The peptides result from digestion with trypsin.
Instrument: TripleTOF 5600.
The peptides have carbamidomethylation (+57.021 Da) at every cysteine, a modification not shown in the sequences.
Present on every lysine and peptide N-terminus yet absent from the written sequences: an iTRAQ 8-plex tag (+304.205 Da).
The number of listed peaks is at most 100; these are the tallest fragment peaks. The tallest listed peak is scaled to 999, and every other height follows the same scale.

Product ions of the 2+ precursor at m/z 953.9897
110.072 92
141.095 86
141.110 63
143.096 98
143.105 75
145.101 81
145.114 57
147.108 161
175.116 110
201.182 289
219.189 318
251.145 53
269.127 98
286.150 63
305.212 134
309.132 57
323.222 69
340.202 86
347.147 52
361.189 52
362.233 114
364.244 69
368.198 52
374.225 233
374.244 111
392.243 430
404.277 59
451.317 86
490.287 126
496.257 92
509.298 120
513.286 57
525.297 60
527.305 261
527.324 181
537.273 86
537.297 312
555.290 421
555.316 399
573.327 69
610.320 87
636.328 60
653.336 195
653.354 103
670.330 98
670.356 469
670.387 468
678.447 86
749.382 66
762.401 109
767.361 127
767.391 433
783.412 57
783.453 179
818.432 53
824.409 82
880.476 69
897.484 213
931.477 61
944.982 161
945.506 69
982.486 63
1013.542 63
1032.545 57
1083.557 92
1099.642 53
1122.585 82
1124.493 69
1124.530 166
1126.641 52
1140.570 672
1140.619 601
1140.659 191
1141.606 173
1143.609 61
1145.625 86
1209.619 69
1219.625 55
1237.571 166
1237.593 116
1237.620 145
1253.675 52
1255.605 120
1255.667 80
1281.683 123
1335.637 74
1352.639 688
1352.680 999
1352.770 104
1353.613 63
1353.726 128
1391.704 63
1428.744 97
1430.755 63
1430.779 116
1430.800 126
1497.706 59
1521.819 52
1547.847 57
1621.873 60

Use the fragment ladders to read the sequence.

The 2+ precursor at m/z 953.9897 corresponds to a neutral mass of 1905.965 Da.

y ions: C-terminus first, starting mass water plus a proton (19.018):
y1 175.116: +156.098 = R
y 670.356: +495.240 = residues not identified by this step
y 783.453: +113.097 = L/I
y 897.484: +114.031 = N
y 1083.557: +186.073 = W
y 1140.570: +57.013 = G
y 1255.605: +115.035 = D
From the final y ion to the full peptide (MH+): 651.37 = residues not identified by this step

b ladder from the N-terminus, baseline proton = 1.007:
b1 392.243: +391.236 = S with the terminal +304.21
b2 555.316: +163.073 = Y
b4 767.391: +212.075 = a gap that fits D + P (order open)
b5 824.409: +57.018 = G
b7 1124.530: +300.121 = a gap that fits H + Y, or N + W (order open)
b8 1237.620: +113.090 = L/I
b10 1391.704: +154.084 = a gap that fits G + P (order open)

b 555.316 plus y 1255.605 differs from the neutral mass plus two protons by 97.06 = P
b 1391.704 plus y 175.116 differs from the neutral mass plus two protons by 341.16 = residues not identified by this step

Putting the steps together: SYPDGWNL[154.084][341.16]R. This is not a full sequence. I and L are not distinguished.

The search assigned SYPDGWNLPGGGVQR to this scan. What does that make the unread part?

PG weighs 154.074, for the gap of 154.084.
GGVQ weighs 341.170, for the gap of 341.16.
The whole peptide comes to 1905.964 Da, against 1905.965 measured.

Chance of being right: 99%
Assignments:
175.116	y1
670.356	y7
783.453	y8
897.484	y9
1083.557	y10
1140.570	y11
1255.605	y12
1352.680	y13
392.243	b1
555.316	b2
767.391	b4
824.409	b5
1124.530	b7
1237.620	b8
1391.704	b10
286.150	y2-NH3
653.336	y7-NH3
880.476	y9-NH3
1335.637	y13-NH3
1497.706	y14-H2O
537.297	b2-H2O
749.382	b4-H2O
1219.625	b8-H2O
364.244	a1
527.305	a2
1209.619	a8
944.982	precursor-H2O++
269.127	internal-PGGG
305.212	tag ion